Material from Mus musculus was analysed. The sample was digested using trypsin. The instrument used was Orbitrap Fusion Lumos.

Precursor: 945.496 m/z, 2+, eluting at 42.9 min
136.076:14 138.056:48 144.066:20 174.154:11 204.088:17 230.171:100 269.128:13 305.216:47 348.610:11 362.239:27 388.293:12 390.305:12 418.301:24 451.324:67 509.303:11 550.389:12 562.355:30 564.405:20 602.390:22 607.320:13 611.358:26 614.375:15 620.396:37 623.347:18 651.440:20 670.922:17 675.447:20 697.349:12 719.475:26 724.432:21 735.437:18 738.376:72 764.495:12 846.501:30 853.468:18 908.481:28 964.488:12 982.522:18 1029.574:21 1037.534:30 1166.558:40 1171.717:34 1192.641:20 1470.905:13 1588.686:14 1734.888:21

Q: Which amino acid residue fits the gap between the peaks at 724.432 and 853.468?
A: For a gap of 129.036, the match is glutamate (E), with residue mass 129.043.

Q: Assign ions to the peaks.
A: 305.216 tag ion, 362.239 b1, 451.324 y1, 509.303 b2, 611.358 y2, 623.347 b3, 724.432 y3, 738.376 b4, 853.468 y4, 908.481 b6, 982.522 y5, 1037.534 b7, 1166.558 b8

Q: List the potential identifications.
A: [TMTpro]-GFNDGLEELC[Carbamidomethyl]K[TMTpro]
Reliability: 90%